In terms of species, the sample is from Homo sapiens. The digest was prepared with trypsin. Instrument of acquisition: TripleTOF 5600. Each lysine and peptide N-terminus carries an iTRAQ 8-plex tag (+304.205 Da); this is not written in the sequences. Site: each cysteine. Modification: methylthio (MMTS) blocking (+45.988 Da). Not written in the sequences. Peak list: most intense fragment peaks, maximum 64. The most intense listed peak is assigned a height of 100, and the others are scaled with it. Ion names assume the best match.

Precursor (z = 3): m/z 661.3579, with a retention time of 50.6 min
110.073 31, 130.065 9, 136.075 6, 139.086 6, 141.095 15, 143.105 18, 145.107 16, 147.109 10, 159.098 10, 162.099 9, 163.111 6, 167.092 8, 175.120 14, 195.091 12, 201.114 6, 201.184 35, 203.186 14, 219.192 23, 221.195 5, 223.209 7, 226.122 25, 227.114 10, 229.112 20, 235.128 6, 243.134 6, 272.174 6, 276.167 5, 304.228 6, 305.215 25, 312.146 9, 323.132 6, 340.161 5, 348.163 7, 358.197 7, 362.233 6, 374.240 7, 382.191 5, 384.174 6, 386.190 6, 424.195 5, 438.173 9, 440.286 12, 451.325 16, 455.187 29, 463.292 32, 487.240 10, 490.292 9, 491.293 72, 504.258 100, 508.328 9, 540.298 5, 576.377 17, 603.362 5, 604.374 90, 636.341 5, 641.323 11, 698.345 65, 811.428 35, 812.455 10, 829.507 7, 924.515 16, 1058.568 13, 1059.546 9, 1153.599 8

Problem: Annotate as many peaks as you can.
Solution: 175.120: y1 +R; 276.167: y2 +T; 504.258: y4 +PM; 641.323: y5 +H; 698.345: y6 +G; 811.428: y7 +L; 924.515: y8 +L; 1153.599: y10 +ND; 491.293: b1 +W; 604.374: b2 +L; 1058.568: b6; 487.240: y4-NH3; 812.455: b4-NH3; 463.292: a1; 576.377: a2; 340.161: PQN internal; 110.073: H immonium; 305.215: whole tag

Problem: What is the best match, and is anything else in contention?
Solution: WLPQNDLLGHPMTR
Conf.: 0.99

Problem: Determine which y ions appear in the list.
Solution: y1, y2, y4, y5, y6, y7, y8 and y10.

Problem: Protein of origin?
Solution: UDP-glucuronosyltransferase 1A7 (UGT1A7, Q9HAW7), residues 351 to 364; the same sequence is also encoded elsewhere (other genes: 8).

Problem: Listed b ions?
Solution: b1, b2 and b6.

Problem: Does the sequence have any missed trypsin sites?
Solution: None present.